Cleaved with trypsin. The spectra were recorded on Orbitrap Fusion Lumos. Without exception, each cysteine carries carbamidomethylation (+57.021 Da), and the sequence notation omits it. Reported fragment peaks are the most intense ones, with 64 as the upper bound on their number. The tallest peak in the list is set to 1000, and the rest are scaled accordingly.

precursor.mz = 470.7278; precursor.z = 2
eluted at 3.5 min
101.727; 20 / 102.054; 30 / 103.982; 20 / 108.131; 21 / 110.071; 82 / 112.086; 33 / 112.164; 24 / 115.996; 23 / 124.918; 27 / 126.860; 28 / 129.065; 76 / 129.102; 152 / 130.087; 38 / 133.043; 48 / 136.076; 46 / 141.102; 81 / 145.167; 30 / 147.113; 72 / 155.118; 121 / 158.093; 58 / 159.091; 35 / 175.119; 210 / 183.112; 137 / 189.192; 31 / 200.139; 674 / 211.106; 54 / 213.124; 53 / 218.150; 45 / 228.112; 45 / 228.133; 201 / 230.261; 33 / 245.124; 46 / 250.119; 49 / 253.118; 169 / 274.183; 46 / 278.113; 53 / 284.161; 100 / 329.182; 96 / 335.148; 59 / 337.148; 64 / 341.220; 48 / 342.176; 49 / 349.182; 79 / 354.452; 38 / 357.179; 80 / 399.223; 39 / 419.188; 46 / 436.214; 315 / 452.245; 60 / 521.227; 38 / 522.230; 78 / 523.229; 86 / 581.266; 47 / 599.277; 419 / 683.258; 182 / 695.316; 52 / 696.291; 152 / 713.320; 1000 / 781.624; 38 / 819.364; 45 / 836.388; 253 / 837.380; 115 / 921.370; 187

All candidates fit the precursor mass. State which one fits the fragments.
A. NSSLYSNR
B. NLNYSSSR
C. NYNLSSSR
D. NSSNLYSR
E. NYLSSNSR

Selected: B, NLNYSSSR. Matching the b and y ions to the spectrum gives 1 for A, 7 for B, 4 for C, 1 for D and 2 for E.

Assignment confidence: 99%
Peak labels:
  112.086 imm. R-NH3
  136.076 imm. Y
  158.093 y1-NH3
  175.119 y1
  200.139 a2
  211.106 b2-NH3
  228.133 b2
  245.124 y2-NH3
  250.119 internal NY-CO
  278.113 internal NY
  342.176 b3
  349.182 y3
  419.188 y4-NH3
  436.214 y4
  581.266 y5-H2O
  599.277 y5
  695.316 y6-H2O
  696.291 y6-NH3
  713.320 y6